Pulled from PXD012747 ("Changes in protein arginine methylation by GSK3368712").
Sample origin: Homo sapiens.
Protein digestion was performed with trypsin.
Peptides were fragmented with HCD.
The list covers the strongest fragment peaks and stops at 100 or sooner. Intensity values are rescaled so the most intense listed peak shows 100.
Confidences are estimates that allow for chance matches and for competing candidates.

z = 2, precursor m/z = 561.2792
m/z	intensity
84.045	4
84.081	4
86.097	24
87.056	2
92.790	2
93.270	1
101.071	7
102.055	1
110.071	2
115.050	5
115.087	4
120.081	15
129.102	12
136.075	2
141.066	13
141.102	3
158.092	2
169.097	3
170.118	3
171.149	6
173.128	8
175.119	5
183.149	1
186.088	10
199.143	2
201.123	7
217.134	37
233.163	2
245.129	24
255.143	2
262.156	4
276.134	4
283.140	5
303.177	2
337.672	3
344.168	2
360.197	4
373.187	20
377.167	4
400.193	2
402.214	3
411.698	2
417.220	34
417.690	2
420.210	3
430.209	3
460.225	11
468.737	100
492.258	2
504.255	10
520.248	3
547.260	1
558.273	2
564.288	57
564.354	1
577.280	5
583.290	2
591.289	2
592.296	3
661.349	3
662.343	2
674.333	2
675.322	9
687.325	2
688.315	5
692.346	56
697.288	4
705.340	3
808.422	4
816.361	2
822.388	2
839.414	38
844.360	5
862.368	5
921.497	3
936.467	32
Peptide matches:
1) GGAPFQFGGQR	0.99
Molecular formula: C50H72N16O14; Theoretical neutral mass: 1120.5414 Da; Explained intensity: 77%; Backbone bonds with an ion: 9 of 10; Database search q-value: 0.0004; Protein match: Death-inducer obliterator 1 (DIDO1, Q9BTC0); Precursor neutral mass: 1120.544 Da
Interpreted peaks:
mz,ion
468.737,y8(2+)
564.288,y5
692.346,y6
839.414,y7
217.134,int(PF-28)
417.220,y4
936.467,y8
245.129,int(PF)
373.187,int(PFQ)
120.081,immonium F
460.225,y8-17(2+)
504.255,y9(2+)
186.088,b3
675.322,y6-17
101.071,immonium Q
175.119,y1
577.280,int(PFQFG)
115.050,b2
283.140,b4
360.197,y3
84.045,immonium Q-17
276.134,int(FQ)
705.340,b7
420.210,y7(2+)
169.097,int(AP)
430.209,b5
141.102,int(AP-28)
402.214,a5
687.325,b7-18
400.193,y4-17
411.698,y7-17(2+)
158.092,a3
303.177,y2
822.388,y7-17
87.056,a2
255.143,a4
547.260,y5-17